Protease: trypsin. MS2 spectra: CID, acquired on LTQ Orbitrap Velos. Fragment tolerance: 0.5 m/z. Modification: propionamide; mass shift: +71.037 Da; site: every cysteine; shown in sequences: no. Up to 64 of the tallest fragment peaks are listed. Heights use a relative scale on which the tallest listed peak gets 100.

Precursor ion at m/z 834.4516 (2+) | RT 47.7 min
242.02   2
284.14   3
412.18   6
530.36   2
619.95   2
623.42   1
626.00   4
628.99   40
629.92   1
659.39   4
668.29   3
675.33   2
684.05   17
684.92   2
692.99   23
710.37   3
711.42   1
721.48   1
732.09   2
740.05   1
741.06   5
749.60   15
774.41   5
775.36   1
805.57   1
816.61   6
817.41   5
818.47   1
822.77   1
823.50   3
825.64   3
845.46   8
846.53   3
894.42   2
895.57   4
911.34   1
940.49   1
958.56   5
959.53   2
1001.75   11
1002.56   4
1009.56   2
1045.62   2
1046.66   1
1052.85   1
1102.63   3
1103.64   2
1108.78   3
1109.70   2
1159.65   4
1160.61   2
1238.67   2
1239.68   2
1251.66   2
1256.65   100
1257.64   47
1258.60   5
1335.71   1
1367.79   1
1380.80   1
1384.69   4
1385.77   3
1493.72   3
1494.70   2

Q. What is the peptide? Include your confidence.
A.
  AVIQPGGSIADEEIIR, probability 99%

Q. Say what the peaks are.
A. 1256.65 (y12+), 1257.64 (y12+ isotope), 628.99 (y12++), 692.99 (y13++), 684.05 (y13-H2O++), 749.60 (y14++), 845.46 (y7+), 412.18 (b4+), 958.56 (y8+), 774.41 (y6+), 1159.65 (y11+), 659.39 (y5+), 1384.69 (y13+), 846.53 (y7+ isotope), 1102.63 (y10+), 823.50 (b9+), 284.14 (b3+), 710.37 (b8+), 1493.72 (b15+), 1385.77 (y13+ isotope), 825.64 (p-H2O++), 1494.70 (b15+ isotope), 1160.61 (y11+ isotope), 894.42 (b10+), 1103.64 (y10+ isotope), 1045.62 (y9+), 530.36 (y4+), 959.53 (y8+ isotope), 1009.56 (b11+), 1238.67 (y12-H2O+), 775.36 (y6+ isotope), 1046.66 (y9+ isotope), 711.42 (b8+ isotope)

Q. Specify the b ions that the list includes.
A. b3, b4, b8, b9, b10, b11 and b15.

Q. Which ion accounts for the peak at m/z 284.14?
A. Ion b3+ is the peak at m/z 284.14: the first 3 residues (AVI), charge 1+.